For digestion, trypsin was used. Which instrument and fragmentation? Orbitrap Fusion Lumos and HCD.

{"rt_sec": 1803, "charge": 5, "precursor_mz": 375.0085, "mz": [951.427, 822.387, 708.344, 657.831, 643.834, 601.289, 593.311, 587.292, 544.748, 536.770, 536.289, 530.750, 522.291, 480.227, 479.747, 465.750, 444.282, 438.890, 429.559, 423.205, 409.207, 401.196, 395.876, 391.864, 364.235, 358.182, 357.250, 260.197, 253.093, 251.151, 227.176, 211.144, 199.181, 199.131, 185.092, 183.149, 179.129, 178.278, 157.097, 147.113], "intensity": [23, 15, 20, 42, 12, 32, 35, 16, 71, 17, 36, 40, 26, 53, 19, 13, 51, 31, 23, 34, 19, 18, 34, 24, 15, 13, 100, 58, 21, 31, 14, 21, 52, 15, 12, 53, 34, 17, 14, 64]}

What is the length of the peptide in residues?
The peptide has 16 residues.

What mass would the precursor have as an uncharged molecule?
The neutral mass is 1870.006 Da, from (m/z − 1.00728) × 5.

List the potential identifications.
{"ILHDADRIHNELSPLK": "99%"}

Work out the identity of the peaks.
* 147.113 = y(1)
* 260.197 = y(2)
* 357.250 = y(3)
* 179.129 = y(3)++
* 444.282 = y(4)
* 227.176 = b(2)
* 364.235 = b(3)
* 536.289 = b(9)++
* 593.311 = b(10)++
* 395.876 = b(10)+++
* 657.831 = b(11)++
* 438.890 = b(11)+++
* 199.181 = a(2)
* 157.097 = internal SP-CO
* 183.149 = internal PL-CO
* 185.092 = internal SP
* 211.144 = internal PL
* 251.151 = internal LH
* 253.093 = internal HD

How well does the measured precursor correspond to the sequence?
0.0 ppm, based on a calculated m/z of 375.0085.

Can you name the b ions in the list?
b2, b3, b9, b10 and b11.